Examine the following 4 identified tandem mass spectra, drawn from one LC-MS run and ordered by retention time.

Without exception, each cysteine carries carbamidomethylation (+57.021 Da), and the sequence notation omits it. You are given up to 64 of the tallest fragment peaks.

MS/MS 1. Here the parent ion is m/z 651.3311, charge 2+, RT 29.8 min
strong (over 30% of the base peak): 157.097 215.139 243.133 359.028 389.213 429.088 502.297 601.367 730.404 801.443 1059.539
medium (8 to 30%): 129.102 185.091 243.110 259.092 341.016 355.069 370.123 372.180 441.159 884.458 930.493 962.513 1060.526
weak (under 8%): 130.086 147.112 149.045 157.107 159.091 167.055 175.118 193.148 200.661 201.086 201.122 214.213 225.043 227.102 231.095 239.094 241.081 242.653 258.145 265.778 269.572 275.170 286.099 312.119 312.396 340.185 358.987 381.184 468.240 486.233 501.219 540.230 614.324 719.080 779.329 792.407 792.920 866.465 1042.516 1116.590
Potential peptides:
#1 LEEEAEVINQK (prob. 0.99)
Elemental formula: C55H92N14O22
Calculated monoisotopic mass: 1300.6511 Da
Mass error: -2.6 ppm
Backbone bonds with an ion: 9 of 10
Order not fixed by the main ion series: L1-E2
Ions assigned:
ion	m/z
y1-18	129.10
y1-17	130.09
y1	147.11
int EA	201.09
a2	215.14
int EE-28	231.10
int EE-18	241.08
int NQ	243.11
b2	243.13
y2-17	258.15
int EE	259.09
y2	275.17
b3	372.18
y3	389.21
b4	501.22
y4	502.30
y5	601.37
y6	730.40
y7	801.44
y8	930.49
y9-17	1042.52
y9	1059.54

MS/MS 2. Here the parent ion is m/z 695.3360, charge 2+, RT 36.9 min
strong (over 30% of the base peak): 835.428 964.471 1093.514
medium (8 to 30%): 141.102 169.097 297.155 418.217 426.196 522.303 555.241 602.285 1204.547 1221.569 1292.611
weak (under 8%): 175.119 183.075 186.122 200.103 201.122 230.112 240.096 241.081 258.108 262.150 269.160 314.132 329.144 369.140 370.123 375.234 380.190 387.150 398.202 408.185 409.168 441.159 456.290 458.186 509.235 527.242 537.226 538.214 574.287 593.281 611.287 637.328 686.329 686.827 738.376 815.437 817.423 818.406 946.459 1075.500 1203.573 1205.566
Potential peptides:
#1 PAQEEPTDFLSR (prob. 0.99)
Elemental formula: C60H92N16O22
Calculated monoisotopic mass: 1388.6572 Da
Mass error: +0.2 ppm
Backbone bonds with an ion: 11 of 11
Order not fixed by the main ion series: none
Ions assigned:
ion	m/z
a2	141.10
b2	169.10
y1	175.12
int AQ	200.10
int LS	201.12
int QE-28	230.11
int QE-18	240.10
int QE	258.11
y2	262.15
a3	269.16
b3	297.16
int PTD	314.13
int AQE	329.14
int QEE-18	369.14
y3	375.23
int QEE	387.15
a4	398.20
b4-18	408.19
b4-17	409.17
y7^2	418.22
b4	426.20
int AQEE	458.19
y4	522.30
a5	527.24
b5-18	537.23
b5-17	538.21
b5	555.24
int PTDFL	574.29
y10-18^2	602.29
y10^2	611.29
y5	637.33
p-18^2	686.33
p-17^2	686.83
y6	738.38
y7-18	817.42
y7-17	818.41
y7	835.43
y8-18	946.46
y8	964.47
y9-18	1075.50
y9	1093.51
y10-17	1204.55
y10	1221.57
y11	1292.61

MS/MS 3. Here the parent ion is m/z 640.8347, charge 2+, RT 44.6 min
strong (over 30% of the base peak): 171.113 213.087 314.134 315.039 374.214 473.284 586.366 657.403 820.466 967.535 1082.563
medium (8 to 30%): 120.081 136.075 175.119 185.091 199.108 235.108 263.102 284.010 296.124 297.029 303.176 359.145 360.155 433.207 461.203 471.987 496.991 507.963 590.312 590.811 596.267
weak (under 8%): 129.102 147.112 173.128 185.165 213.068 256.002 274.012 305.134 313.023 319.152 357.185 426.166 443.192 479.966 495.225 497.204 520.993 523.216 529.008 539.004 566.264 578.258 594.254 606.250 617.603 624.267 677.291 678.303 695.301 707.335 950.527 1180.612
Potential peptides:
#1 TPDFYALVAQR (prob. 0.99)
Elemental formula: C59H89N15O17
Calculated monoisotopic mass: 1279.6561 Da
Mass error: -1.0 ppm
Backbone bonds with an ion: 10 of 10
Order not fixed by the main ion series: none
Ions assigned:
ion	m/z
imm F	120.08
imm Y	136.08
a2	171.11
y1	175.12
int PD-28	185.09
b2	199.11
int PD	213.09
int YA	235.11
int DF	263.10
b3-18	296.12
y2	303.18
b3	314.13
y3-17	357.19
int PDF	360.16
y3	374.21
int DFY	426.17
a4	433.21
b4-18	443.19
b4	461.20
y4	473.28
int DFYA	497.20
int PDFY	523.22
y5	586.37
y10^2	590.31
y10^2 13C	590.81
int PDFYA	594.25
a5	596.27
b5-18	606.25
b5	624.27
y6	657.40
b6-18	677.29
b6	695.30
int PDFYAL	707.34
y7	820.47
y8	967.54
y9	1082.56

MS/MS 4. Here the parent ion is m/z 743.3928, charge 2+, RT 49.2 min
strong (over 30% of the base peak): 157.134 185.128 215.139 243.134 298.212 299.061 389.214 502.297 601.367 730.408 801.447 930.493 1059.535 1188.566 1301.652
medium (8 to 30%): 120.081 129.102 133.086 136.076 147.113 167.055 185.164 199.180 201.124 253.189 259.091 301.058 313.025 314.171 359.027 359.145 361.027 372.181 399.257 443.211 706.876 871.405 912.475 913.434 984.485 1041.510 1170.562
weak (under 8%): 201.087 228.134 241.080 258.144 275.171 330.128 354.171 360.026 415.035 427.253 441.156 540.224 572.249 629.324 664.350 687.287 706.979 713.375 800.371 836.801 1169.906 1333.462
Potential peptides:
#1 ALLEEEAEVINQK (prob. 0.99)
Elemental formula: C64H108N16O24
Calculated monoisotopic mass: 1484.7722 Da
Mass error: -0.8 ppm
Backbone bonds with an ion: 11 of 12
Order not fixed by the main ion series: A1-L2
Ions assigned:
ion	m/z
y1-18	129.10
y1	147.11
a2	157.13
b2	185.13
int EA	201.09
int LE-28	215.14
int IN	228.13
int EE-18	241.08
int LE	243.13
y2-17	258.14
int EE	259.09
y2	275.17
b3	298.21
int EEA	330.13
y3	389.21
a4	399.26
b4	427.25
y4	502.30
y5	601.37
y6-17	713.38
y6	730.41
y7	801.45
y8-18	912.48
y8	930.49
b9	984.49
y9-18	1041.51
y9	1059.54
y10-18	1170.56
y10	1188.57
y11	1301.65

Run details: Sampled organism(s): Homo sapiens. Fragmentation used: HCD.